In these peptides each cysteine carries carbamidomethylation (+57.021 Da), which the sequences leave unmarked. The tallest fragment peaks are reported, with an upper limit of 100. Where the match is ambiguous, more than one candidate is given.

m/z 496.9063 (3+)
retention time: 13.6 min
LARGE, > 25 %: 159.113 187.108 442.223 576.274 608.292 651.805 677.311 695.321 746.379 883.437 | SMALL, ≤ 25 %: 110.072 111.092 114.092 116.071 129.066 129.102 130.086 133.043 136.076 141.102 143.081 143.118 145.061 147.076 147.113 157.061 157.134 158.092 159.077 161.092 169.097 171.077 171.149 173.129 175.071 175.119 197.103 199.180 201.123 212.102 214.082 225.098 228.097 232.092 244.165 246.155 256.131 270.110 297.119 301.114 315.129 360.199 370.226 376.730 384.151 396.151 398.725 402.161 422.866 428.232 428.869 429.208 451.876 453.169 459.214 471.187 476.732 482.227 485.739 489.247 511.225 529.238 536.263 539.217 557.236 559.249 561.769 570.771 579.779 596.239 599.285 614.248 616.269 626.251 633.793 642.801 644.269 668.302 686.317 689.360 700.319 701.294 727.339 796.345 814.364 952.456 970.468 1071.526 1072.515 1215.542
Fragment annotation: 175.119: y_1 +R, 246.155: y_2 +A, 360.199: y_3 +N, 489.247: y_4 +E, 576.274: y_5 +S, 689.360: y_6 +I, 746.379: y_7 +G, 883.437: y_8 +H, 442.223: y_8++, 970.468: y_9 +S, 485.739: y_9++, 1071.526: y_10 +T, 536.263: y_10++, 579.779: y_11++ +S, 608.292: y_12++ +G, 651.805: y_13++ +S, 695.321: y_14++ +S, 187.108: b_2 +VS, 158.092: y_1-NH3, 559.249: y_5-NH3, 952.456: y_9-H2O, 476.732: y_9-H2O++, 570.771: y_11-H2O++, 599.285: y_12-H2O++, 642.801: y_13-H2O++, 686.317: y_14-H2O++, 169.097: b_2-H2O, 256.131: b_3-H2O, 159.113: a_2, 145.061: int. SG, 147.076: int. SS-CO, 157.061: int. SS-H2O, 173.129: int. IS-CO, 175.071: int. SS, 197.103: int. SH-CO, 201.123: int. IS, 214.082: int. SSG-H2O, 225.098: int. SH, 232.092: int. SSG, 297.119: int. ENA-H2O, 315.129: int. ENA, 402.161: int. SENA, 110.072: Imm-H
Ranked matches: {"VSSGSTSHGISENAR": "99%"}
PTMs: none
Error: +0.4 ppm
Intensity explained: 75%
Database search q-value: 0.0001
Protein's organism: Giardia intestinalis
Observed mass: 1487.697 Da
Order not shown by the fragments: none

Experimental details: The sample material stems from Giardia lamblia ATCC 50803. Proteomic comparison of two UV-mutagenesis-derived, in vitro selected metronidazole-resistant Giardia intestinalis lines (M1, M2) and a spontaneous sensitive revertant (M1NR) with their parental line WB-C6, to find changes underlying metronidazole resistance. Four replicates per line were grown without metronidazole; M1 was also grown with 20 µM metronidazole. The sample: material: trophozoite cells; medium: TYI-S-33; strain: WB-C6; genotype: parental, metronidazole sensitive. The protease here was trypsin. Instrument and fragmentation method: Q Exactive Plus, HCD.